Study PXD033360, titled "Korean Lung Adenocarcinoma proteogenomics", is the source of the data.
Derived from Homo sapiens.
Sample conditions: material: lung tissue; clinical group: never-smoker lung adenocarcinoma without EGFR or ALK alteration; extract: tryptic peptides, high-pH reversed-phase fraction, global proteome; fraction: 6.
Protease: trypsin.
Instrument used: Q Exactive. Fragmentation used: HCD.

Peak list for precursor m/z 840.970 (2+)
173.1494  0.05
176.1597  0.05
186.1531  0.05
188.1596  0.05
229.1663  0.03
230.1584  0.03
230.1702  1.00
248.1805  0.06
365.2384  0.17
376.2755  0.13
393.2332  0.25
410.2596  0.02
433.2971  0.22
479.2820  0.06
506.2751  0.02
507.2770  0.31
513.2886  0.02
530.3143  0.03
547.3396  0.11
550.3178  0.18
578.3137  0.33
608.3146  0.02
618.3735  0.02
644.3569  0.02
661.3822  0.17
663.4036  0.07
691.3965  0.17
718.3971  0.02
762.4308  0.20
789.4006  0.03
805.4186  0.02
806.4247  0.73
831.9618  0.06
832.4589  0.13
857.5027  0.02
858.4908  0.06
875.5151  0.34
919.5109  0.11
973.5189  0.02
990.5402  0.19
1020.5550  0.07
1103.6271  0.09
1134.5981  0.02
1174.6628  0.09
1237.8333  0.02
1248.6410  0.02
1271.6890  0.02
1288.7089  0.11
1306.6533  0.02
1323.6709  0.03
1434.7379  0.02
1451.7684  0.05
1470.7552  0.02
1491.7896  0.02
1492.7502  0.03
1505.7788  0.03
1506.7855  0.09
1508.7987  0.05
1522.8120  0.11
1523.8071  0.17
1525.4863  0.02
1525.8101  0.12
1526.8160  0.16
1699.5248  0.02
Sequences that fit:
1. [TMT6plex]-YNALDLTNNGK[TMT6plex]	0.99
Mods: a TMT 6/10/11-plex tag on the N-terminus and a TMT 6/10/11-plex tag on K11
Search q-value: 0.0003
Measured neutral mass: 1679.925 Da
Order taken from the database: none
Interpreted peaks: 230.1702 (intact tag), 806.4247 (b5+), 875.5151 (y6+), 578.3137 (b3+), 507.2770 (b2+), 393.2332 (b1+), 433.2971 (y2+), 762.4308 (y5+), 990.5402 (y7+), 550.3178 (a3+), 365.2384 (a1+), 691.3965 (b4+), 661.3822 (y4+), 832.4589 (prec-NH3++), 376.2755 (y1+), 919.5109 (b6+), 547.3396 (y3+), 1288.7089 (y10+), 1174.6628 (y9+), 1103.6271 (y8+), 1020.5550 (b7+), 663.4036 (a4+), 858.4908 (y6-NH3+), 831.9618 (prec-H2O++), 479.2820 (a2+), 789.4006 (b5-NH3+), 530.3143 (y3-NH3+), 973.5189 (y7-NH3+), 644.3569 (y4-NH3+), 1248.6410 (b9+), 1271.6890 (y10-NH3+), 1134.5981 (b8+), 857.5027 (y6-H2O+)